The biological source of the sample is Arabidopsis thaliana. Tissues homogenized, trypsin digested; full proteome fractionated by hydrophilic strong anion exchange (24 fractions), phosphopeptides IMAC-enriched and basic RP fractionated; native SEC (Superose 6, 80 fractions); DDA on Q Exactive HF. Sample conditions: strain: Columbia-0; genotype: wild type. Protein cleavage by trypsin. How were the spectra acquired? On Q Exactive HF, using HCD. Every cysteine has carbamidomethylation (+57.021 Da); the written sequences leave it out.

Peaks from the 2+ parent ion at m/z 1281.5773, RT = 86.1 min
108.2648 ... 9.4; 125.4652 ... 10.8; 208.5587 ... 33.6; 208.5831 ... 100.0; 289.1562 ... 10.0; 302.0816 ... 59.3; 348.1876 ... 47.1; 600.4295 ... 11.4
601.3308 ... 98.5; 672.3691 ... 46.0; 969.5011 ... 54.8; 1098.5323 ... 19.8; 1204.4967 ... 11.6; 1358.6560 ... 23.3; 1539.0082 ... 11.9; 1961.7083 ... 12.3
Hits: {"FSSDMSSSDFILM(ox)EPAEAPGVGSGK": "90%"}
Modifications: oxidation on M13 | Chemical formula: C109H168N26O41S2 | Error: +3.9 ppm | Matched intensity: 54% | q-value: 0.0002 | Observed mass: 2561.140 Da | Order not fixed by the main ion series: F1-I11, L12-M13, P15-E17, P19-V21, G22-K25
Assignments: 348.19 is y_4 | 601.33 is y_7 | 672.37 is y_8 | 969.50 is y_11 | 1098.53 is y_12 | 1358.66 is y_14 | 1204.50 is b_11